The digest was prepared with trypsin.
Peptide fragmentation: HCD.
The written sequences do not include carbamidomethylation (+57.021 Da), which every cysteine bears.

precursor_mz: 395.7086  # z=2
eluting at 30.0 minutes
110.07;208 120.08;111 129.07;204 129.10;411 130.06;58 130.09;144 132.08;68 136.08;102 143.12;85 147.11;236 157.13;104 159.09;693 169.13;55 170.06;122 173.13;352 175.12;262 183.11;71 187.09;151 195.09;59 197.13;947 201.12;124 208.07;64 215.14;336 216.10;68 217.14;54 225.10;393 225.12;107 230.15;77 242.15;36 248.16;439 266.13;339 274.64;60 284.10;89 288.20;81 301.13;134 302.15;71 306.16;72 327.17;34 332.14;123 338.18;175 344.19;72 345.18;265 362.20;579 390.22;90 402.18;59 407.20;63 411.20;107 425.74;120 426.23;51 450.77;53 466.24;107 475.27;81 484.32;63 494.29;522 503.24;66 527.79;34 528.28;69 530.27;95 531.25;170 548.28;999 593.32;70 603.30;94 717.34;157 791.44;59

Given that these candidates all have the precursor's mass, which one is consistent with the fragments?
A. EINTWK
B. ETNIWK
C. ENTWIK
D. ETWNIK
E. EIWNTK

E fits best.

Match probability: 98%
Fragment assignments:
mz,ion
129.10,y1-18
130.09,y1-17
147.11,y1
159.09,immonium W
215.14,a2
216.10,NT internal
225.12,b2-18
230.15,y2-18
248.16,y2
266.13,y4-17(2+)
274.64,y4(2+)
301.13,WN internal
344.19,y3-18
345.18,y3-17
362.20,y3
402.18,WNT internal
411.20,b3-18
530.27,y4-18
531.25,y4-17
548.28,y4